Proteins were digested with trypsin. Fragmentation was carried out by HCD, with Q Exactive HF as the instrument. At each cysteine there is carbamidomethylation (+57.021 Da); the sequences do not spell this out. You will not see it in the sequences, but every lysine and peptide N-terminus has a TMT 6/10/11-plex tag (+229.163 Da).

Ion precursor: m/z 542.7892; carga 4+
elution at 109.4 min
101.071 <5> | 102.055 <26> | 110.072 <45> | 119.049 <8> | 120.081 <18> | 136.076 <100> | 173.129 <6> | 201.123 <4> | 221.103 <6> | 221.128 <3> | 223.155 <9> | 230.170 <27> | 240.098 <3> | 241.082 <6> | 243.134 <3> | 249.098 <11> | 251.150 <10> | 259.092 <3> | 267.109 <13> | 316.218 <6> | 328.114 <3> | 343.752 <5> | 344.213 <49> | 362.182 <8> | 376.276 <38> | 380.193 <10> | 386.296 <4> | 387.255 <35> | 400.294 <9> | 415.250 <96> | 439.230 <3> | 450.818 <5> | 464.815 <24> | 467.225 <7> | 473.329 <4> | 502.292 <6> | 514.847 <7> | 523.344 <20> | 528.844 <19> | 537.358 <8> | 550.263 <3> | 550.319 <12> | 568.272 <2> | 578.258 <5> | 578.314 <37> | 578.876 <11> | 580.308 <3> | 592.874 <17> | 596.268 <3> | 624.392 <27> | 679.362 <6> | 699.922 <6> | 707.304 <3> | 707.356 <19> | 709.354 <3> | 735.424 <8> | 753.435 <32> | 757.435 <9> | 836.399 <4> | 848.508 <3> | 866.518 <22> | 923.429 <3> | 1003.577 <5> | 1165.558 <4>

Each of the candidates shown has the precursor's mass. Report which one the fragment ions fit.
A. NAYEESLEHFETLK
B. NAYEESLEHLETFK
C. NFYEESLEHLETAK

Answer: B
Count of matched b and y ions: 11 for A, 14 for B and 2 for C.

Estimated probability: 0.99
Peak annotations: 136.076 = Imm-Y, 415.250 = b2, 344.213 = b1, 110.072 = Imm-H, 376.276 = y1, 578.314 = b3, 387.255 = a2, 753.435 = y4, 624.392 = y3, 230.170 = whole tag, 102.055 = Imm-E, 866.518 = y5, 523.344 = y2, 707.356 = b4, 120.081 = Imm-F, 267.109 = int EH, 550.319 = a3, 249.098 = int EH-H2O, 380.193 = int LEH, 251.150 = int HL, 223.155 = int HL-CO, 735.424 = y4-H2O, 362.182 = int LEH-H2O, 467.225 = int SLEH, 316.218 = a1, 173.129 = int SL-CO, 241.082 = int EE-H2O, 679.362 = a4, 502.292 = y6^2, 1003.577 = y6, 836.399 = b5, 201.123 = int SL, 1165.558 = b8, 848.508 = y5-H2O, 439.230 = y12^4, 259.092 = int EE, 923.429 = b6, 243.134 = int LE